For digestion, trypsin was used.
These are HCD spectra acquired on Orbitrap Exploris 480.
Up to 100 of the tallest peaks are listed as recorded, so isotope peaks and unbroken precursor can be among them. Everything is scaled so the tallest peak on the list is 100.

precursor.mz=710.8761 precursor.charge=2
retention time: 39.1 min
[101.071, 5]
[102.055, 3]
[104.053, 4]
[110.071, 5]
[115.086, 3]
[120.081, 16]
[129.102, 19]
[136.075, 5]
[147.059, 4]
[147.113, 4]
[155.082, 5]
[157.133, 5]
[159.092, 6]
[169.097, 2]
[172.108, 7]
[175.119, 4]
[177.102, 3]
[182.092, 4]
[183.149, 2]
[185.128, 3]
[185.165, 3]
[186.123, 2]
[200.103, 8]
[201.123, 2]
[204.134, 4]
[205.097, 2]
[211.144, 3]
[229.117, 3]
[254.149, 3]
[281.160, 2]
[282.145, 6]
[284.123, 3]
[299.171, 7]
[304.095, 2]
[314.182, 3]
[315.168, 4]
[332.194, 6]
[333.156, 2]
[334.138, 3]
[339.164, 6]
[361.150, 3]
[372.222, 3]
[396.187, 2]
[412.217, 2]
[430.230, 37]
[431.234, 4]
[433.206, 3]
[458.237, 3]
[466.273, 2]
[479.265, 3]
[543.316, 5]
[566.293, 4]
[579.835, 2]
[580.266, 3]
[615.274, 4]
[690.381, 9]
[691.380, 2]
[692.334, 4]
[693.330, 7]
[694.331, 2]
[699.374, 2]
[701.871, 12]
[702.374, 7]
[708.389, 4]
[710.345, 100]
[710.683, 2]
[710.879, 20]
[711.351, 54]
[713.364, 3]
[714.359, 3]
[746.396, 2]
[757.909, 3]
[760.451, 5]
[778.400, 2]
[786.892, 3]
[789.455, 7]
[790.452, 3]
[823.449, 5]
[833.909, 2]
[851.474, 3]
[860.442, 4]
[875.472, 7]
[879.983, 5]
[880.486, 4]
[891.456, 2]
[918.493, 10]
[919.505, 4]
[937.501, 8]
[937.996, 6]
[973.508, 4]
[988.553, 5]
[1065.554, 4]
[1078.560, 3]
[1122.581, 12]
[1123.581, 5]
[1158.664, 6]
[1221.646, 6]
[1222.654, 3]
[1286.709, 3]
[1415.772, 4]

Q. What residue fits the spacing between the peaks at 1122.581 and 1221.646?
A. The match is valine (V): gap 99.065, residue mass 99.068.

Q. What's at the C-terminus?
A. Lysine, symbol K.

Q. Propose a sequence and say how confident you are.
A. QAVGFEVFLPGEK
ID confidence: very likely

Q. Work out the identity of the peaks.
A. y4 at 430.230, prec++ at 710.879, y1-H2O at 129.102, imm F at 120.081, prec-H2O++ at 701.871, y10 at 1122.581, y8 at 918.493, y6 at 690.381, b2 at 200.103, y7 at 789.455, prec-H2O++ M+1 at 702.374, a2 at 172.108, b3 at 299.171, y11 at 1221.646, b3-NH3 at 282.145, b4-NH3 at 339.164, y5 at 543.316, int. PG at 155.082, y10 M+1 at 1123.581, a1 at 101.071, b9-H2O at 973.508, b2-H2O at 182.092, y9 at 1065.554, y3-H2O at 315.168, y4 M+1 at 431.234, b6-NH3 at 615.274, y1 at 147.113, imm E at 102.055, int. PGE at 284.123, y11 M+1 at 1222.654, y7 M+1 at 790.452, int. EV at 229.117, int. LP at 211.144, int. GFE at 334.138, int. GF-CO at 177.102, int. VGFE at 433.206, b7-H2O at 713.364, int. GF at 205.097, int. LP-CO at 183.149, b3-H2O at 281.160, y6 M+1 at 691.380, y4-H2O at 412.217, int. EV-CO at 201.123

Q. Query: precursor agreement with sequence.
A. The calculated m/z equals 710.8772; accordingly, the error equals -1.5 ppm.